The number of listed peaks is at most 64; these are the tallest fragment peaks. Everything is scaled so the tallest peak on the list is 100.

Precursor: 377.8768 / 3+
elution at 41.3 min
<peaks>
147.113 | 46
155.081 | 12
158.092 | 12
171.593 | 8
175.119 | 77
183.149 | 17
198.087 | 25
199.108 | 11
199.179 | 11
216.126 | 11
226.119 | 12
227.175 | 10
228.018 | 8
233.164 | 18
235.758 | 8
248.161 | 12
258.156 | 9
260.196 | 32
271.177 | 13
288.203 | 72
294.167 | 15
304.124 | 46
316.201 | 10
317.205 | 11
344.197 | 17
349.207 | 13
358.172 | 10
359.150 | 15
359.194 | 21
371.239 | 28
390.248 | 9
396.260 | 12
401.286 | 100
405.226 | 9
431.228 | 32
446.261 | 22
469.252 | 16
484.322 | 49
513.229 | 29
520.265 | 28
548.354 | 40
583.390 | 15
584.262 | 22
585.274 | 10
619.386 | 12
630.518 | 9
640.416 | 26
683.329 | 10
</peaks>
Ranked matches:
- DKDPGAFLIR - 0.99
Calculated mass: 1130.6084 Da
Error: +0.1 ppm
Matched intensity: 38%
From protein: Tensin 2 (TNS2, A0AAA9RZF9)
Observed mass: 1130.609 Da
Matched peaks:
- y1-NH3, 158.092
- y1, 175.119
- b2-H2O, 226.119
- y2-NH3, 271.177
- y2, 288.203
- b3, 359.150
- y3, 401.286
- b5, 513.229
- y4, 548.354
- b6, 584.262
- y5, 619.386

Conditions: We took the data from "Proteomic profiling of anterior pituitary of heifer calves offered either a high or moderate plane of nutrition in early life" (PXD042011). Sampled organism(s): Bos taurus. The sample: material: anterior pituitary; time: 21 weeks of age. Protein digestion was performed with trypsin. Peptides were fragmented with HCD and the spectra were recorded on Q Exactive HF.